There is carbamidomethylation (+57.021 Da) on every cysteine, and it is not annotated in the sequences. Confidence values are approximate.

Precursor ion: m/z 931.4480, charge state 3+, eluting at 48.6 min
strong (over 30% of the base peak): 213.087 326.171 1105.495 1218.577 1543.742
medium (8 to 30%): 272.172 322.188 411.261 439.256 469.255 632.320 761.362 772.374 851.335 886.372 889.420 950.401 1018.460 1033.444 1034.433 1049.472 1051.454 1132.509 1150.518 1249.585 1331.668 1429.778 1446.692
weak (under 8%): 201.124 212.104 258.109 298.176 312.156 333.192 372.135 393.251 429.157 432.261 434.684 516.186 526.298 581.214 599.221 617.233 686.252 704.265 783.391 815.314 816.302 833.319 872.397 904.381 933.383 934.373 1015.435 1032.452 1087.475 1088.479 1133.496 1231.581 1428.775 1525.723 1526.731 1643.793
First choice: VTPNCGSTSFVVPDLISEQEYFFR
Conf.: high, 99%
PTMs: only the fixed ones
Bonds covered: 16 of 23
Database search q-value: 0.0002
Neutral mass: 2791.322 Da
Order taken from the database: V1-T2, N4-S9, F23-R24
Fragment assignments: 201.124 = b2; 212.104 = internal-PN; 213.087 = internal-PD; 258.109 = internal-EQ; 298.176 = b3; 312.156 = internal-VPD; 322.188 = y2; 326.171 = internal-PDL; 372.135 = internal-PNC; 429.157 = internal-PNCG; 439.256 = internal-PDLI; 469.255 = y3; 516.186 = internal-PNCGS; 617.233 = internal-PNCGST; 632.320 = y4; 761.362 = y5; 772.374 = y12++; 872.397 = y6-NH3; 886.372 = b9-H2O; 889.420 = y6; 904.381 = b9; 1018.460 = y7; 1033.444 = b10-H2O; 1034.433 = b10-NH3; 1051.454 = b10; 1087.475 = y8-H2O; 1088.479 = y8-H2O iso1; 1105.495 = y8; 1132.509 = b11-H2O; 1133.496 = b11-NH3; 1150.518 = b11; 1218.577 = y9; 1231.581 = b12-H2O; 1249.585 = b12; 1331.668 = y10; 1446.692 = y11; 1525.723 = y12-H2O; 1526.731 = y12-H2O iso1; 1543.742 = y12

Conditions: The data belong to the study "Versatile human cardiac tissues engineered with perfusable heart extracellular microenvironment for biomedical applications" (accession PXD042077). This sample is of Sus scrofa domesticus origin. Cleaved with trypsin. The instrument was Q Exactive HF, and the fragmentation method was HCD.